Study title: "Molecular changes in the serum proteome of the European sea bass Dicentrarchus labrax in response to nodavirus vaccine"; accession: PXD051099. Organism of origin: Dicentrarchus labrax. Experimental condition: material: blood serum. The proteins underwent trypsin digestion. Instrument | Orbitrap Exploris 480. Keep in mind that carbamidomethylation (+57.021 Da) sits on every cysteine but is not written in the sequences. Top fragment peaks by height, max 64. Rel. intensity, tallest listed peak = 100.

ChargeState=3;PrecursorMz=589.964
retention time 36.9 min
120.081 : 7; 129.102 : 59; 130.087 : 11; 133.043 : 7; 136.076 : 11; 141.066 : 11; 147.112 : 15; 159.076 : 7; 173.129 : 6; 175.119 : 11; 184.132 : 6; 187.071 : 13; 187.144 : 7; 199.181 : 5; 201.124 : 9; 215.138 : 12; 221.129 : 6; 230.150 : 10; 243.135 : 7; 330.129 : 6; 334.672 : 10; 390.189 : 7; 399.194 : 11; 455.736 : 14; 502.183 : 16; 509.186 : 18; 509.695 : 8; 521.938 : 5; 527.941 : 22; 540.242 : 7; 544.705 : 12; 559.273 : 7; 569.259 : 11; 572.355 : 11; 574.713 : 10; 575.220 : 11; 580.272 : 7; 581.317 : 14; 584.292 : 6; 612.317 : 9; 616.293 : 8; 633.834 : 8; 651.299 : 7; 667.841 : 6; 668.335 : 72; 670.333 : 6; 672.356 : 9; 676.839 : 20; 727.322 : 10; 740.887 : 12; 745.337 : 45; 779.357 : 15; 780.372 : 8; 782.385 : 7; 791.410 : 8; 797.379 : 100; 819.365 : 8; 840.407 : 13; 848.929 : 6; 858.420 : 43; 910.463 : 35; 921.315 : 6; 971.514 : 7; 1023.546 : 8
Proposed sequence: ADTKEAELLESYRDK [very strong, 99%]
PTMs: none
Formula: C75H122N20O29
Calculated monoisotopic mass: 1766.8687 Da
Backbone bonds with an ion: 11 of 14
Order not fixed by the main ion series: S11-D14
Matched peaks:
ion	m/z
y1-H2O	129.102
y1-NH3	130.087
immonium Y	136.076
y1	147.112
a2	159.076
b2	187.071
int(EL-CO)	215.138
int(TK)	230.150
int(EL)	243.135
int(EAE)	330.129
y5 2+	334.672
y6-H2O 2+	390.189
y6 2+	399.194
y7 2+	455.736
y13 3+	527.941
precursor-NH3 3+	584.292
y10 2+	612.317
b6	616.293
y5	668.335
y11 2+	676.839
b7-H2O	727.322
y12 2+	740.887
b7	745.337
y13 2+	791.410
y6	797.379
b8-H2O	840.407
y14 2+	848.929
b8	858.420
y7	910.463
y8	1023.546